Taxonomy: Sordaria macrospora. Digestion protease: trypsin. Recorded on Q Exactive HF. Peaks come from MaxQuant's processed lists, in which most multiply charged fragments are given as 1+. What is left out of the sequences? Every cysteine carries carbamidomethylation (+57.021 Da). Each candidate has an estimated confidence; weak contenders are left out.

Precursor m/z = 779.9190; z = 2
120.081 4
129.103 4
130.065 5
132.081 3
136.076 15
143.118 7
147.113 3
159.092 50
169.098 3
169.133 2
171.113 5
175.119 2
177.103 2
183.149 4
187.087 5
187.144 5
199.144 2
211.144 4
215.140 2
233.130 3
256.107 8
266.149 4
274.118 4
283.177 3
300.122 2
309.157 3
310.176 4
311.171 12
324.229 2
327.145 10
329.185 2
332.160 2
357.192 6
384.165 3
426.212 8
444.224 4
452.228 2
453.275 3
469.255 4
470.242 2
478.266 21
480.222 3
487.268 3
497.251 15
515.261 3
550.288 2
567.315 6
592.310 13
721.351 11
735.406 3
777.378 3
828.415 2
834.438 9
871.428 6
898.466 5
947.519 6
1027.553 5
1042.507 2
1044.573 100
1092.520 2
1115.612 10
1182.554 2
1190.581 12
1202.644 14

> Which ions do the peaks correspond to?
129.103: y1-H2O; 136.076: Y immonium; 143.118: a2; 147.113: y1; 159.092: W immonium; 169.098: internal-AP; 171.113: b2; 183.149: internal-PL-CO; 211.144: internal-PL; 256.107: internal-WS-H2O; 274.118: internal-WS; 310.176: y2; 324.229: internal-PLI; 332.160: internal-PAY; 357.192: b3; 426.212: b4-H2O; 444.224: b4; 478.266: y4; 487.268: a5; 497.251: b5-H2O; 515.261: b5; 567.315: internal-PLIEN; 592.310: y5; 721.351: y6; 834.438: y7; 947.519: y8; 1027.553: y9-NH3; 1044.573: y9; 1115.612: y10; 1202.644: y11

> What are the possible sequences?
- GIWSAPLIENPAYK [99%]

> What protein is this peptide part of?
Calcium-binding protein cnx1 (SMACR_04852, A0A8S8ZU24), residues 369 to 382.

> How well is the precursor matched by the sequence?
That is an error of +2.8 ppm, since the calculated m/z is 779.9168.